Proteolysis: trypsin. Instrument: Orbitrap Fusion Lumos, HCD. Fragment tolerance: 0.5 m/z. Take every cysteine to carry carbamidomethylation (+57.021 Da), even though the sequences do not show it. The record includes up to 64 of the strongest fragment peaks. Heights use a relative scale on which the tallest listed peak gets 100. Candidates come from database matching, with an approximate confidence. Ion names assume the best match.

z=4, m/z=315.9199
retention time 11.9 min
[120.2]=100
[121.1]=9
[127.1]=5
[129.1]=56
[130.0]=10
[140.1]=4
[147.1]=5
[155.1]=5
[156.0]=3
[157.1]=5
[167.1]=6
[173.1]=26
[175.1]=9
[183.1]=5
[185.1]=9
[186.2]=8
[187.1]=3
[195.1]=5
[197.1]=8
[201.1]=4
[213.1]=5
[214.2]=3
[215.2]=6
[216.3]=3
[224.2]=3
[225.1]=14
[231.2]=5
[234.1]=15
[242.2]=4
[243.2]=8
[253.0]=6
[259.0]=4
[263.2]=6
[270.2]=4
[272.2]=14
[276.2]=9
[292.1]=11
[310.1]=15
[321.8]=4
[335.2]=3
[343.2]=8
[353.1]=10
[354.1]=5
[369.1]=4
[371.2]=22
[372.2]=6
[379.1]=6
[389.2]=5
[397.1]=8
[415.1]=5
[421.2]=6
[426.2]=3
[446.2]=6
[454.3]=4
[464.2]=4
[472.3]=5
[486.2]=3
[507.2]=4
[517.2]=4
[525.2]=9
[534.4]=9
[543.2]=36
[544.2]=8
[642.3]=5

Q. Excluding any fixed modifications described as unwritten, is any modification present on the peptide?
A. No, none.

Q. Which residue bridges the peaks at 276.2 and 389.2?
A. The two peaks differ by 113.0; this matches leucine or isoleucine (L/I), residue mass 113.1.

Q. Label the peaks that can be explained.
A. immonium F = 120.2; y1-18 = 129.1; y1 = 147.1; y2 = 234.1; y5(2+) = 272.2; b2 = 276.2; b5(2+) = 310.1; y3-18 = 353.1; y3 = 371.2; y3+i = 372.2; b3 = 389.2; y4 = 486.2; y5 = 543.2; y5+i = 544.2; y6 = 642.3

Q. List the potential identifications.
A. FKIETVGDHSK
Probability correct: 0.99
Next best: n/a

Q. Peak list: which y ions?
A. y1, y2, y3, y4, y5 and y6.

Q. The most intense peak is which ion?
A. m/z 120.2 is immonium F: the immonium ion of phenylalanine.

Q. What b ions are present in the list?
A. b2, b3 and b5.

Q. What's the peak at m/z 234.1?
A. Peak at m/z 234.1, assigned y2: the last 2 residues (SK), charge 1+.